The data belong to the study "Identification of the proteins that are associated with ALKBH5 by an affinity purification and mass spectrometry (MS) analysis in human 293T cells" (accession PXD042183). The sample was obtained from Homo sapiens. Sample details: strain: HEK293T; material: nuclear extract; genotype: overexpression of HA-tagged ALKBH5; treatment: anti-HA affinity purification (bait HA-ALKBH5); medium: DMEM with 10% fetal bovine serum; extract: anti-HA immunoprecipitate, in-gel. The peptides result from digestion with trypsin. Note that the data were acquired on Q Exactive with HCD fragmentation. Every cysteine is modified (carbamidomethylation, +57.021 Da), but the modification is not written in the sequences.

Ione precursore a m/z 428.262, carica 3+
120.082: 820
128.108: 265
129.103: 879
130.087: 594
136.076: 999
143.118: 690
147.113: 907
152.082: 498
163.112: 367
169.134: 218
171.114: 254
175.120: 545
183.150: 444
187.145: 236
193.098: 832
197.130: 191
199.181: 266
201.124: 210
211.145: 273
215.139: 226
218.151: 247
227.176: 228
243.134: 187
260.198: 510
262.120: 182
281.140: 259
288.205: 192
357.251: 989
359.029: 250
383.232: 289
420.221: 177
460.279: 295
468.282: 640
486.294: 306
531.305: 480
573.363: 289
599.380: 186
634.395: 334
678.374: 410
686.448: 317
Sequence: [Delta:H(2)C(2)]-IKDLSTIEPLK (tentative) / [Delta:H(2)C(2)]-LKDISTLEPLK (tentative)
These differ only by I and L, which have the same mass.
Ion assignments for the leading candidate: y(1)-H2O 129.103 | y(1)-NH3 130.087 | y(1) 147.113 | y(2) 260.198 | y(3) 357.251 | b(3) 383.232 | y(4)-H2O 468.282 | y(4) 486.294 | y(5) 599.380